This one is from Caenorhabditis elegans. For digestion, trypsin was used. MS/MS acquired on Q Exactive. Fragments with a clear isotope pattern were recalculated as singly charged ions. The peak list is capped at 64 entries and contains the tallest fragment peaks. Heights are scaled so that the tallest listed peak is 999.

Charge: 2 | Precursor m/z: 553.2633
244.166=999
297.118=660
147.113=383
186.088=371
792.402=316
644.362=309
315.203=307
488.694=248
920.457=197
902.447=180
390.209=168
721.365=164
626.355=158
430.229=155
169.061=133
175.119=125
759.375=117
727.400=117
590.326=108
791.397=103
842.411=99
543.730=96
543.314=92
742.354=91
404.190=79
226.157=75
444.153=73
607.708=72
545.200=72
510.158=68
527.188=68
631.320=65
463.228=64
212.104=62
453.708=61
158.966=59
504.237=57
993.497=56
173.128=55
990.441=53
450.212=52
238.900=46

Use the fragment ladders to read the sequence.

The uncharged mass of the precursor at m/z 553.2633 (2+) is 1104.512 Da.

In the y series, reading runs from the C-terminus and begins at water plus a proton (19.018):
y1 147.113: +128.095 = K
y2 244.166: +97.053 = P
y3 315.203: +71.037 = A
y4 430.229: +115.026 = D
y5 543.314: +113.085 = L/I
y6 644.362: +101.048 = T
y7 791.397: +147.035 = M(+15.99)
From the final y ion to the whole peptide (MH+): 314.12 = possibly Q + W

So far the sequence reads [gap 314.12]M(ox)TLDAPK, with masses in place of the unread parts. Read L as L or I.

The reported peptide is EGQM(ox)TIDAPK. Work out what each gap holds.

The gap of 314.12 is EGQ, calculated 314.123.
Its calculated mass is 1104.512 Da, and the precursor gives 1104.512.

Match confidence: 0.99
Fragment matches: y1 at 147.11; b2-H2O at 169.06; int GQ at 186.09; y2-H2O at 226.16; y2 at 244.17; b3-H2O at 297.12; y3 at 315.20; y4 at 430.23; b4-H2O at 444.15; y5 at 543.31; b5-H2O at 545.20; y6-H2O at 626.36; y6 at 644.36; y7-CH4SO at 727.40; y7 at 791.40